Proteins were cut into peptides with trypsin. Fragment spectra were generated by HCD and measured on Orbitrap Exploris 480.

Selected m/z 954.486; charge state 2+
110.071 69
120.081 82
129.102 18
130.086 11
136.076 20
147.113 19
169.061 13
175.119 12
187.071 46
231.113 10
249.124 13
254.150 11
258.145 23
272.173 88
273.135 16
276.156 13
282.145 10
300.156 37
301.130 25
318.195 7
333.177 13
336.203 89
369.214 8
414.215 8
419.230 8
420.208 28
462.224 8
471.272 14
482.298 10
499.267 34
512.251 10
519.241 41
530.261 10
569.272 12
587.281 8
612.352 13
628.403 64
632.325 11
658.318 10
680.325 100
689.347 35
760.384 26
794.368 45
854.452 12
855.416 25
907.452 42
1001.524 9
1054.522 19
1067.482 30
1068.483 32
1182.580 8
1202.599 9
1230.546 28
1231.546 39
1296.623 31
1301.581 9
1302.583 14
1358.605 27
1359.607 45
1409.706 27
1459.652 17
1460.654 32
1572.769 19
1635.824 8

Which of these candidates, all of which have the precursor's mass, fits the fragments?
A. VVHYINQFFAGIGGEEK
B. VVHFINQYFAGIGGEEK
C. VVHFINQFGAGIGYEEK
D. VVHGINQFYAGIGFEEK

Selected: A, VVHYINQFFAGIGGEEK.

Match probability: 0.99
Marked peaks:
ion	m/z
H immonium	110.071
F immonium	120.081
y1-H2O	129.102
y1-NH3	130.086
Y immonium	136.076
y1	147.113
y2-H2O	258.145
internal HY-CO	273.135
y2	276.156
internal HY	301.130
b3-H2O	318.195
b3	336.203
internal HYI	414.215
y4	462.224
a4	471.272
b4	499.267
y5	519.241
b5	612.352
y6	632.325
y7	689.347
y8	760.384
b7	854.452
y15++	855.416
y9	907.452
b8	1001.524
y10	1054.522
y11	1182.580
b10-NH3	1202.599
y12	1296.623
y13	1409.706
y14	1572.769
Another precursor seems to contribute: EGLFTGAYC[+57.0215]INPYSGEK (2+), giving b2 187.071, b3 300.156, y3 333.177, y4 420.208, y6 680.325, y7 794.368, y9 1067.482, y10 1230.546, y11 1301.581, y12 1358.605, y13 1459.652